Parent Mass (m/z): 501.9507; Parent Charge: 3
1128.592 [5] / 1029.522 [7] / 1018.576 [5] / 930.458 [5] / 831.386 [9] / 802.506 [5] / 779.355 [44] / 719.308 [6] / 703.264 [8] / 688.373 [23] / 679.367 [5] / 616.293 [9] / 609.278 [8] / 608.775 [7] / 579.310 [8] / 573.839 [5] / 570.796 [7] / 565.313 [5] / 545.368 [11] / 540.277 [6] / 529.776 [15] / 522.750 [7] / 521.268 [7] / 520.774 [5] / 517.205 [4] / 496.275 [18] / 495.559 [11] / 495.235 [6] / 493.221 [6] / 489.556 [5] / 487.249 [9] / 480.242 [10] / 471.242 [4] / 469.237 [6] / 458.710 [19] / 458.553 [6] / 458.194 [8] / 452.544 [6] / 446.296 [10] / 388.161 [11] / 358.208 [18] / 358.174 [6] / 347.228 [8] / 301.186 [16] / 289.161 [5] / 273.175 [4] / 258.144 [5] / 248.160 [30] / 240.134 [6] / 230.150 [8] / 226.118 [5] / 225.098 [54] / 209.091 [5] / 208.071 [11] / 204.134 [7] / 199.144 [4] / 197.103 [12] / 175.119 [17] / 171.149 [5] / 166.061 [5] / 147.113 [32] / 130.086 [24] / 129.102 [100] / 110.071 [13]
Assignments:
147.113 → y1
248.160 → y2
347.228 → y3
446.296 → y4
545.368 → y5
802.506 → y7
1018.576 → y9
573.839 → y10 2+
688.373 → y13 2+
358.174 → b4
831.386 → b8
480.242 → b9 2+
529.776 → b10 2+
579.310 → b11 2+
679.367 → b13 2+
129.102 → y1-H2O
130.086 → y1-NH3
230.150 → y2-H2O
226.118 → b3-NH3
469.237 → b5-NH3
471.242 → b9-H2O 2+
520.774 → b10-H2O 2+
521.268 → b10-NH3 2+
570.796 → b11-NH3 2+
496.275 → precursor-NH3 3+
Best hit: KGGDKSEEKVVVTK
Estimated confidence: 99%
Modified residues: none; Molecular formula: C64H114N18O23; Theoretical neutral mass: 1502.8304 Da; Explained intensity: 48%; Protein match: Neurofilament medium polypeptide (NEFM, P07197); Observed mass: 1502.830 Da

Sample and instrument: Derived from Homo sapiens. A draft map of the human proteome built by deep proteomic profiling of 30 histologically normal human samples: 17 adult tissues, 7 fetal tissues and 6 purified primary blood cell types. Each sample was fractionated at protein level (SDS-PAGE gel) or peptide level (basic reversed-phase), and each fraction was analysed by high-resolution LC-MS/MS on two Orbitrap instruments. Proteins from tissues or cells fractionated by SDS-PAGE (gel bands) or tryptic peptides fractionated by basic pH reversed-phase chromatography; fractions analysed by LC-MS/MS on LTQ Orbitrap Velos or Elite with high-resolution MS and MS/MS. Sample details: clinical group: histologically normal; time: adult; material: frontal cortex; extract: basic reversed-phase peptide fractionation; method: basic reversed-phase fractionation, LTQ Orbitrap Elite; fraction: 02. The peptides result from digestion with trypsin. Precursor fragmentation: HCD.